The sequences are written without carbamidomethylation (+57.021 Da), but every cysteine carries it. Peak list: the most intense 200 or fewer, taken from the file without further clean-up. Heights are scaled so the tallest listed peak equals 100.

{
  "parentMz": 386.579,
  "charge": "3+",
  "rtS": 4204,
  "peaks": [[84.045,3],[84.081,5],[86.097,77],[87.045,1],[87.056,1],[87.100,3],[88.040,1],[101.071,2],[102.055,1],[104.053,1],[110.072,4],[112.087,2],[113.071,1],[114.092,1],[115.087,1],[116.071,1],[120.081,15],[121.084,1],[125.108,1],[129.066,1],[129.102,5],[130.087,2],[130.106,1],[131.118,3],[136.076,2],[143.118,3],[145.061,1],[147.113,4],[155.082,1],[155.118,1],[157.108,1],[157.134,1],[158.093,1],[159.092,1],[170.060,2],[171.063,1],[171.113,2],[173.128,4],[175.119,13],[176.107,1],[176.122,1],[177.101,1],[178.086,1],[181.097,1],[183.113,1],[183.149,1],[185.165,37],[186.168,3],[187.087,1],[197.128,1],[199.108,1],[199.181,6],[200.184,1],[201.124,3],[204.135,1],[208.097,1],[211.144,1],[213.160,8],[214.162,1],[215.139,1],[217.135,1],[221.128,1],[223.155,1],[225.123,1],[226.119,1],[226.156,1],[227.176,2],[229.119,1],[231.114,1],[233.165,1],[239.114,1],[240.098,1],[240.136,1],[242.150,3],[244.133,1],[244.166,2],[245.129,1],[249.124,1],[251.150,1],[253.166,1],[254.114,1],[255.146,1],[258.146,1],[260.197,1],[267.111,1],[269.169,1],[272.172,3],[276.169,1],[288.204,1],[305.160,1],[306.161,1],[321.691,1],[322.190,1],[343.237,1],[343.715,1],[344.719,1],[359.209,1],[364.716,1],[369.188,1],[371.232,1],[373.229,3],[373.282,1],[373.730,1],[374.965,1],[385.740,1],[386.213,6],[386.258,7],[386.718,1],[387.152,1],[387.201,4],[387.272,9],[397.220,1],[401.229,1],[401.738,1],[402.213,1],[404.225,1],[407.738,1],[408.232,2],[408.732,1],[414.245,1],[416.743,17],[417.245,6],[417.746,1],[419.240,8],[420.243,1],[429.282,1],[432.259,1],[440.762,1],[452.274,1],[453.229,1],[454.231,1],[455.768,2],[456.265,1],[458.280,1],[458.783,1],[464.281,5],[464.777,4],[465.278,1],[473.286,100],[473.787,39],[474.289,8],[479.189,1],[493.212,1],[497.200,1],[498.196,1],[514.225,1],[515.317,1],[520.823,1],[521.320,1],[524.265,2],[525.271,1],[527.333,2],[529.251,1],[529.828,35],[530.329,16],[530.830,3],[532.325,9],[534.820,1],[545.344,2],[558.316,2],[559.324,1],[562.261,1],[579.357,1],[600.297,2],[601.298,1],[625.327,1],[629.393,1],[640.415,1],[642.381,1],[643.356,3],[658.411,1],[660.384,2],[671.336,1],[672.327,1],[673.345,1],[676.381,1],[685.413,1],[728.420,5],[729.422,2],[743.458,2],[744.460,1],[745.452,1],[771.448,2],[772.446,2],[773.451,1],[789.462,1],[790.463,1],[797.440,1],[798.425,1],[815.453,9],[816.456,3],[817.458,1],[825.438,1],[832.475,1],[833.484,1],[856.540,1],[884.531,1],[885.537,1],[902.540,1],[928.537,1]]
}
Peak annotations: 175.119 -> y1+ +R, 419.240 -> y3+ +PF, 745.452 -> y6+ +GLR, 373.229 -> y6++, 832.475 -> y7+ +S, 416.743 -> y7++, 473.286 -> y8++ +L, 529.828 -> y9++ +I, 213.160 -> b2+ +VI, 157.108 -> y1-H2O+, 158.093 -> y1-NH3+, 305.160 -> y2-NH3+, 401.229 -> y3-H2O+, 402.213 -> y3-NH3+, 558.316 -> y4-NH3+, 728.420 -> y6-NH3+, 364.716 -> y6-NH3++, 815.453 -> y7-NH3+, 407.738 -> y7-H2O++, 408.232 -> y7-NH3++, 928.537 -> y8-NH3+, 464.281 -> y8-H2O++, 464.777 -> y8-NH3++, 520.823 -> y9-H2O++, 185.165 -> a2+, 143.118 -> int(GL-CO), 145.061 -> int(SG), 171.113 -> int(GL), 173.128 -> int(LS-CO), 183.113 -> int(LS-H2O), 199.181 -> int(IL-CO), 201.124 -> int(LS), 217.135 -> int(PF-CO), 227.176 -> int(IL), 240.136 -> int(LSG-H2O), 245.129 -> int(PF), 258.146 -> int(LSG), 371.232 -> int(ILSG), 414.245 -> int(SGLR), 86.097 -> immonium L/I, 112.087 -> immonium R-NH3, 120.081 -> immonium F, 87.100 -> immonium L/I M+1, 121.084 -> immonium F M+1, 176.122 -> y1+ M+1, 186.168 -> a2+ M+1, 200.184 -> int(IL-CO) M+1, 214.162 -> b2+ M+1, 373.730 -> y6++ M+1, 408.732 -> y7-NH3++ M+1, 417.245 -> y7++ M+1, 417.746 -> y7++ M+2, 420.243 -> y3+ M+1, 465.278 -> y8-NH3++ M+1, 473.787 -> y8++ M+1, 474.289 -> y8++ M+2, 521.320 -> y9-H2O++ M+1, 530.329 -> y9++ M+1, 530.830 -> y9++ M+2, 559.324 -> y4-NH3+ M+1, 729.422 -> y6-NH3+ M+1, 816.456 -> y7-NH3+ M+1, 817.458 -> y7-NH3+ M+2, 833.484 -> y7+ M+1
Plausible peptides:
* VILSGLRPFR 0.90
Modifications: none
Chemical formula: C54H92N16O12
Explained intensity: 75%
Bond coverage: 6 of 9
Residues the ladder does not order: G5-R7, P8-F9

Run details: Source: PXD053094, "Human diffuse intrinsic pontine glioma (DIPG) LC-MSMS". The origin of the sample is Homo sapiens. The sample: material: anti-Flag immunoprecipitate from whole-cell lysate; extract: Flag affinity pull-down, SDS-PAGE gel bands. The digest was prepared with trypsin. For these measurements the instrument was Q Exactive HF and fragmentation was done by HCD.